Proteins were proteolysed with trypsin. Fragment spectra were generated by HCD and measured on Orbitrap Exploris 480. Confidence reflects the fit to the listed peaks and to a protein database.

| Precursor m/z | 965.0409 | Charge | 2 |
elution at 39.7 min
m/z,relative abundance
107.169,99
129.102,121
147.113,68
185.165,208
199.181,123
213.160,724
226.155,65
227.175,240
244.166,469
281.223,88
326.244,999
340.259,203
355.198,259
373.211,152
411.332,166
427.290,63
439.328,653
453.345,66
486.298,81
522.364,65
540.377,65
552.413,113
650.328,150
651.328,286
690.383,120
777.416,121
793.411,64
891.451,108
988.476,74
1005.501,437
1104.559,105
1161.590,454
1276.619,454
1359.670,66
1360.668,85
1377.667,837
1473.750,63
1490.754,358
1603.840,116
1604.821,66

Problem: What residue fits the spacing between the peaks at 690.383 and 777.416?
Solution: The residue matching the gap of 87.033 is serine (S), residue mass 87.032.

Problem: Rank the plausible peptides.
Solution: VIILLTDGVNNSGFIEPK - almost certain

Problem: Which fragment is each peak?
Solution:
326.24,b3
1377.67,y13
213.16,b2
439.33,b4
244.17,y2
1161.59,y11
1276.62,y12
1005.50,y9
1490.75,y14
355.20,y3-H2O
227.18,internal-II
185.17,a2
340.26,internal-IIL
411.33,a4
373.21,y3
199.18,internal-II-CO
777.42,y7
129.10,y1-H2O
690.38,y6
1603.84,y15
552.41,b5
891.45,y8
988.48,y9-NH3
147.11,y1
453.35,internal-IILL
226.16,y2-H2O
793.41,y15-H2O^2

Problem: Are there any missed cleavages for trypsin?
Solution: Count: 0.